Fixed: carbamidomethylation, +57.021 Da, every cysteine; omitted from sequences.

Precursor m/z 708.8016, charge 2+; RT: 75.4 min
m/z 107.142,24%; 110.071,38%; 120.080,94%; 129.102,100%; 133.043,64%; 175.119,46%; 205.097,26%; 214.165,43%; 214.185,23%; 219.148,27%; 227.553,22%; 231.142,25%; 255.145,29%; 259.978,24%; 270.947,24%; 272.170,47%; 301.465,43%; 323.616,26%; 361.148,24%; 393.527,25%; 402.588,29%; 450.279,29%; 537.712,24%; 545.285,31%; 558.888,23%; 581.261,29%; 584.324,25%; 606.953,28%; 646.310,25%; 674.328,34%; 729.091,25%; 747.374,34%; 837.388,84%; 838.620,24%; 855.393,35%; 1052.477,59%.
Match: FGCSQYECLPR
Confidence: 0.99
Modified residues: only the fixed ones
Molecular formula: C60H89N17O19S2
Share of listed intensity explained: 39%
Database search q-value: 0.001
Source protein: Reversion-inducing cysteine-rich protein with Kazal motifs (RECK, A0A8D1CN53)
Precursor neutral mass: 1415.589 Da
Order not shown by the fragments: F1-G2, S4-Q5, C8-L9
Interpreted peaks: imm F = 120.080 | imm C(cam) = 133.043 | y1 = 175.119 | b2 = 205.097 | y2-NH3 = 255.145 | y2 = 272.170 | y4 = 545.285 | y5 = 674.328 | y6 = 837.388 | y8 = 1052.477

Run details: The biological material was derived from Sus scrofa domesticus. Proteolysis: trypsin. The peptide ions were fragmented by HCD; the mass spectrometer was Q Exactive HF.